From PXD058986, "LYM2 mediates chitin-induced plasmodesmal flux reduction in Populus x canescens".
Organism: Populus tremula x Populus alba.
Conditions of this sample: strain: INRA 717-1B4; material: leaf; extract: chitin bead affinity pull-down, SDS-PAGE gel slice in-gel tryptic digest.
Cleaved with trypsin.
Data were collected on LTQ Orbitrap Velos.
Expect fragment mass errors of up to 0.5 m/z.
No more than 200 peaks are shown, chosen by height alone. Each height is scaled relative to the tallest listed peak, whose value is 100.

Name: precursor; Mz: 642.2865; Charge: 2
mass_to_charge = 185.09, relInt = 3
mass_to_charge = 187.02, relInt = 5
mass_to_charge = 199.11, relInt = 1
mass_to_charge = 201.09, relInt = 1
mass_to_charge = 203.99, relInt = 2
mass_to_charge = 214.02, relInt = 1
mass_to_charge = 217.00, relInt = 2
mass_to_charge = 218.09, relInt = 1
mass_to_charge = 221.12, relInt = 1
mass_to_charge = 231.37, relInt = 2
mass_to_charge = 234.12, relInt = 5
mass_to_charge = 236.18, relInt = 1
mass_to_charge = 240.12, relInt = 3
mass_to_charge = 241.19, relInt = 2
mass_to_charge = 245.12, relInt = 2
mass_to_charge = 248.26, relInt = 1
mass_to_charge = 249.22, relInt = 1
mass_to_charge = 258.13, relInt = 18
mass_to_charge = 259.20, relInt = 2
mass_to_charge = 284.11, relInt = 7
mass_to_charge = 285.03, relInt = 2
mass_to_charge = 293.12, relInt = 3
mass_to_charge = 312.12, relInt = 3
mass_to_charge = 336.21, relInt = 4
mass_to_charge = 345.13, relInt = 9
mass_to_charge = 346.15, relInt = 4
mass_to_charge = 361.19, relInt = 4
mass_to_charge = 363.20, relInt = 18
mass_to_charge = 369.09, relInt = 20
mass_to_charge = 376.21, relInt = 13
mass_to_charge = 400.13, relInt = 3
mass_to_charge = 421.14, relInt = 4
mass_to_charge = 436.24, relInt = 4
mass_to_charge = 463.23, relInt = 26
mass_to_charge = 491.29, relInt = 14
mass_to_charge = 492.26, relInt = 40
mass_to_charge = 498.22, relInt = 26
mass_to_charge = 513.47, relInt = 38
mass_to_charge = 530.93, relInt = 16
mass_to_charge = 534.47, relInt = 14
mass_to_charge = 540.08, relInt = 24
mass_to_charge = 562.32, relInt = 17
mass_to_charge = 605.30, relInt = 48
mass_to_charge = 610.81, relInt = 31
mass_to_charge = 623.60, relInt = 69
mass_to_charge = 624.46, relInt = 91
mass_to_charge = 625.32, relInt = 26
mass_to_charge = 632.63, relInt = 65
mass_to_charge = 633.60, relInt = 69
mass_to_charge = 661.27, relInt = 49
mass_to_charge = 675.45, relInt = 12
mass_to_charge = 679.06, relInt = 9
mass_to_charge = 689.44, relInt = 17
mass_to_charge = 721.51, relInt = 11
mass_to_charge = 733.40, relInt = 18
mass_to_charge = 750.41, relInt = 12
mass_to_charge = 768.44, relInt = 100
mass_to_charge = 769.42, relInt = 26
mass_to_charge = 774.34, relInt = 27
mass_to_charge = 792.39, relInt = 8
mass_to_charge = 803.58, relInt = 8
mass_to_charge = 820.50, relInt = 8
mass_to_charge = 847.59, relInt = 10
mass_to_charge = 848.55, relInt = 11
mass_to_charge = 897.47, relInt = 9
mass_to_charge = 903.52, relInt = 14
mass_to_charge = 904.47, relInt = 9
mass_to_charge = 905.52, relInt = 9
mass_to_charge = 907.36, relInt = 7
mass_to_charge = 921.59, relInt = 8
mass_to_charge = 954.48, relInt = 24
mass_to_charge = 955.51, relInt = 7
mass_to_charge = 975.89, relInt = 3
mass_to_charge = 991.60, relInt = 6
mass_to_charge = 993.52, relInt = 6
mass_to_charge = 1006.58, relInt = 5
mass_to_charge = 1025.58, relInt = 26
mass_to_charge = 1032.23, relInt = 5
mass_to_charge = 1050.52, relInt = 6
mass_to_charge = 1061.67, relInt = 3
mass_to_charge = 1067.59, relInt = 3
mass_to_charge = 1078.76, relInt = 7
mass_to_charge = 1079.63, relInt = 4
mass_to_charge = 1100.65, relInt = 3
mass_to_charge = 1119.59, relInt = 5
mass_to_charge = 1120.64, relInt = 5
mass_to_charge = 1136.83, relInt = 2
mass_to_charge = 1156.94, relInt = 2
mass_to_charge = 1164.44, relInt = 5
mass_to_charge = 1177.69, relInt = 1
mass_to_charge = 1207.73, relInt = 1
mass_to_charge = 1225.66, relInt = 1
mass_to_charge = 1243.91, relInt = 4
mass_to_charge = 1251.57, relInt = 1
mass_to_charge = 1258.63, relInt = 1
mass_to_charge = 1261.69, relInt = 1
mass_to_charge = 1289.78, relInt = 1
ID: EEAGEYLEESK (confidence 99%)
Molecular formula: C54H82N12O24
Theoretical neutral mass: 1282.5565 Da
Intensity explained: 45%
Cleavages seen: 8 of 10
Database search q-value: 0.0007
Order not fixed by the main ion series: S10-K11
Annotation: y2 = 234.12, y3 = 363.20, y4 = 492.26, y5 = 605.30, y6 = 768.44, y7 = 897.47, y8 = 954.48, y9 = 1025.58, y9^2+ = 513.47, b7 = 792.39, b9 = 1050.52, y3-H2O = 345.13, y6-H2O = 750.41, b3-H2O = 312.12, b4-H2O = 369.09, b5-H2O = 498.22, b6-H2O = 661.27, b7-H2O = 774.34, b10-H2O = 1119.59, prec-H2O^2+ = 633.60, y6 M+1 = 769.42, y8 M+1 = 955.51